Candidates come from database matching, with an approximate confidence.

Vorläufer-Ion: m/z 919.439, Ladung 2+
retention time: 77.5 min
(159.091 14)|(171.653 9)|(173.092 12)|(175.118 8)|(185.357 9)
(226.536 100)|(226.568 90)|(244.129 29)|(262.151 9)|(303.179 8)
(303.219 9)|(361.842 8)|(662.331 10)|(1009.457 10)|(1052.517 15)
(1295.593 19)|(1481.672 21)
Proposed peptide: TAAIWNENEFSALESR
How sure: strong
Mods: none | Theoretical neutral mass: 1836.8642 Da | Bonds covered: 7 of 15 | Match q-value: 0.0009 | From protein: Pentafunctional AROM polypeptide (FOMPIDRAFT_67286, S8DNY5) | Location: 195-210 | Measured neutral mass: 1836.863 Da | Order taken from the database: T1-A2, N6-E7, N8-E14
Peak assignments:
244.129	b3
1481.672	y12
1295.593	y11
1052.517	y9
159.091	W immonium
173.092	b2
262.151	y2
175.118	y1

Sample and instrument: Organism: Fomitopsis pinicola. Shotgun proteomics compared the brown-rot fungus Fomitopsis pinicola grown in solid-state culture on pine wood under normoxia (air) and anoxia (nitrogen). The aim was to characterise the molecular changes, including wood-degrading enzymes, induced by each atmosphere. Proteolytic enzyme: trypsin. Acquisition instrument: Orbitrap Exploris 480.